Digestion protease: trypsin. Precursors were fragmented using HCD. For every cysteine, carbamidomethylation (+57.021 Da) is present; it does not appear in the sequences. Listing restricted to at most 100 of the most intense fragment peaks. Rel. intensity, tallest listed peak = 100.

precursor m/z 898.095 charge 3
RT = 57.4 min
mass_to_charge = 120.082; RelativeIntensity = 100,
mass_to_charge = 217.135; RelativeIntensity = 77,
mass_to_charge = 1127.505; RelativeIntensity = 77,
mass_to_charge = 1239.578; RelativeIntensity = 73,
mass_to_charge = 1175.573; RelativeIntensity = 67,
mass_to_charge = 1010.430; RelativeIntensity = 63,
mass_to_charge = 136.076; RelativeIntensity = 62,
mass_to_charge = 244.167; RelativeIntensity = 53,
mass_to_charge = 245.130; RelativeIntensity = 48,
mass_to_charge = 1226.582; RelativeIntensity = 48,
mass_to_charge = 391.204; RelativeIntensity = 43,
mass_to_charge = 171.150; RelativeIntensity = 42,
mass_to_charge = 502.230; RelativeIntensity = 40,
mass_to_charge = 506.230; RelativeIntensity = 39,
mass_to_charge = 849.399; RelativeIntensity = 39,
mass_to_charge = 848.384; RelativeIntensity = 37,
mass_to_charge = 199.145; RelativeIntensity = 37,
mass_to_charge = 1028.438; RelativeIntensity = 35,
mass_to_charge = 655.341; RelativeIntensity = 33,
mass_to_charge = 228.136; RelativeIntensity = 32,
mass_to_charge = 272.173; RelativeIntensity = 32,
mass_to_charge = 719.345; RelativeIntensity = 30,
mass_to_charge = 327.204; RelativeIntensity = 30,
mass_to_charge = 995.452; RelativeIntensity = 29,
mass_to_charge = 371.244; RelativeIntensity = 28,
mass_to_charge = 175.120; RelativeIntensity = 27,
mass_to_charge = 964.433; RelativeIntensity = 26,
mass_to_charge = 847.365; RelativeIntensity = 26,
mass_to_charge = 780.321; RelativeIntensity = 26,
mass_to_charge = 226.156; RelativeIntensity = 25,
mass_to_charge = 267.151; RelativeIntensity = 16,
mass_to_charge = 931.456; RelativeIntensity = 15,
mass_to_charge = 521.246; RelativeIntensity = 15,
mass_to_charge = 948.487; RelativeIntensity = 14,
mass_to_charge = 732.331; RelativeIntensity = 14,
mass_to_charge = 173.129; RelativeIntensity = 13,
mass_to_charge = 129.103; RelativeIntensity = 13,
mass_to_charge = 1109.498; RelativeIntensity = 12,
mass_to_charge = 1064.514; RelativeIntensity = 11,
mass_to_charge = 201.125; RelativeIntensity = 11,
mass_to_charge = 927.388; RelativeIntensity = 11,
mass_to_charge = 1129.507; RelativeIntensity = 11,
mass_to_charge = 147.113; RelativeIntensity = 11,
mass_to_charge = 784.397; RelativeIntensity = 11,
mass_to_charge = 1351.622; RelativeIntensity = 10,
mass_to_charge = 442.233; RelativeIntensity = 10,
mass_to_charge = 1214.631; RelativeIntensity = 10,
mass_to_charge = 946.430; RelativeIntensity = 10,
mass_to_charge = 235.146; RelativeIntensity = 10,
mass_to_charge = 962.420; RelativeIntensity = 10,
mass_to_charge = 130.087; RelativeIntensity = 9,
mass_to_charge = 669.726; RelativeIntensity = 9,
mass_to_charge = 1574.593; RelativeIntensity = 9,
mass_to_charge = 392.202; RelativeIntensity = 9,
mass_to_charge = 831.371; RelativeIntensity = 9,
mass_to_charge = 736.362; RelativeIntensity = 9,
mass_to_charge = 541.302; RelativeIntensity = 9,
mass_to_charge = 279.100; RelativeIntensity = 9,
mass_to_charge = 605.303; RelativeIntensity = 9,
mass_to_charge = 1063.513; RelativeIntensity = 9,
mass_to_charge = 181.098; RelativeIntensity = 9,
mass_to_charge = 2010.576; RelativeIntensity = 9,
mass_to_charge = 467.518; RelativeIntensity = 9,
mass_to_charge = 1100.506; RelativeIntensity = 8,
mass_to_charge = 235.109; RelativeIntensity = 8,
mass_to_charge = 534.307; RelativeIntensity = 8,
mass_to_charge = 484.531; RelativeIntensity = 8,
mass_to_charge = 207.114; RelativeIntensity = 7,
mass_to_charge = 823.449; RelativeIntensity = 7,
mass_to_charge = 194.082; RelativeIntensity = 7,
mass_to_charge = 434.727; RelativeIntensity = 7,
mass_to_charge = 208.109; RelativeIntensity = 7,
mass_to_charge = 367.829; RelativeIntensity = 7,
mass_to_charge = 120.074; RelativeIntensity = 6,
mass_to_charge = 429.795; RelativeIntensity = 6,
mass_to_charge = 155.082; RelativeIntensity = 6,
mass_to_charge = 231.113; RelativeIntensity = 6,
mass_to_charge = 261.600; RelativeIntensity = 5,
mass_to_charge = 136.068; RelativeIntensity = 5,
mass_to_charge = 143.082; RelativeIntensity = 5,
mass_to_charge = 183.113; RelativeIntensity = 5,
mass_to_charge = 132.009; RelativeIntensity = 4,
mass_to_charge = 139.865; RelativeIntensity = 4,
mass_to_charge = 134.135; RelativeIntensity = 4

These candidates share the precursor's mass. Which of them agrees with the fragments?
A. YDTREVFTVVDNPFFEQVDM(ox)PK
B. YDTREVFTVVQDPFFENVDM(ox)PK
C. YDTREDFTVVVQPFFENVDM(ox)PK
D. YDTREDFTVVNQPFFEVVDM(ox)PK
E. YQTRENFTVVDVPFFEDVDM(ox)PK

C = YDTREDFTVVVQPFFENVDM(ox)PK.

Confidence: high, 99%
Marked peaks:
120.082  imm F
129.103  y_1-H2O
130.087  y_1-NH3
136.076  imm Y
147.113  y_1
171.150  internal VV-CO
173.129  internal TV-CO
183.113  internal TV-H2O
199.145  internal VV
201.125  internal TV
217.135  internal PF-CO
226.156  y_2-H2O
228.136  internal VQ
244.167  y_2
245.130  internal PF
279.100  b_2
327.204  y_3-CH4SO
391.204  y_3
392.202  internal PFF
442.233  y_4-CH4SO
502.230  internal DTRE
506.230  y_4
521.246  internal PFFE
541.302  y_5-CH4SO
605.303  y_5
655.341  y_6-CH4SO
719.345  y_6
780.321  b_6
848.384  y_7
927.388  b_7
931.456  y_8-CH4SO
995.452  y_8
1010.430  b_8-H2O
1028.438  b_8
1109.498  b_9-H2O
1127.505  b_9
1175.573  y_10-CH4SO
1226.582  b_10
1239.578  y_10